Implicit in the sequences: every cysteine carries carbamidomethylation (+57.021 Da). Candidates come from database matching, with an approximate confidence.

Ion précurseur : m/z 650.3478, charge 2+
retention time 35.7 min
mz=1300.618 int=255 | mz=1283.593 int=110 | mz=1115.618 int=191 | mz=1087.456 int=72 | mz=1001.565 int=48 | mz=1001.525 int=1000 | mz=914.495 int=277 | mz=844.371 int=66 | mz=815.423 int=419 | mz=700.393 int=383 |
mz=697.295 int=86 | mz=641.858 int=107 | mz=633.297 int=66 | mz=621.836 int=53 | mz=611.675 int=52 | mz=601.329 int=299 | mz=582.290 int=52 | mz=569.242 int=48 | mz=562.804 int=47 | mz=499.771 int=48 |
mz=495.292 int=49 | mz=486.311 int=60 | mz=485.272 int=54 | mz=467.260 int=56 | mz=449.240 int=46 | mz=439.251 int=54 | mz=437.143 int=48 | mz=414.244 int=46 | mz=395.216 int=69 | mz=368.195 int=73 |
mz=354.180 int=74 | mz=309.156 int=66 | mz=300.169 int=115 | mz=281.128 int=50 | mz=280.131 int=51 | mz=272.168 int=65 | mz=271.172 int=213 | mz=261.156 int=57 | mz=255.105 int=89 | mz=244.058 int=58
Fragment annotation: 272.168 (y2 +PR), 486.311 (y4 +TI), 601.329 (y5 +D), 700.393 (y6 +V), 815.423 (y7 +D), 914.495 (y8 +V), 1001.525 (y9 +S), 621.836 (y12^2+ +AGL), 485.272 (b6), 449.240 (y8-17^2+), 368.195 (b5-18), 467.260 (b6-18), 582.290 (b7-18)
Match: GAGLSVDVDTIPR
Conf.: secure
Mods: none | Explained intensity: 56% | Backbone bonds with an ion: 8 of 12 | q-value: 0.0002 | Species: Caulobacter vibrioides | Measured neutral mass: 1298.681 Da | Cleavage: one end was not made by the enzyme | Order taken from the database: A2-L4, T10-I11, P12-R13

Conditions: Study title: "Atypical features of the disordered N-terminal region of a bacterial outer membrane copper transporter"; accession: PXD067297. Sample species: Caulobacter vibrioides NA1000. Proteolytic enzyme: trypsin. Tandem mass spectra were obtained on timsTOF Pro.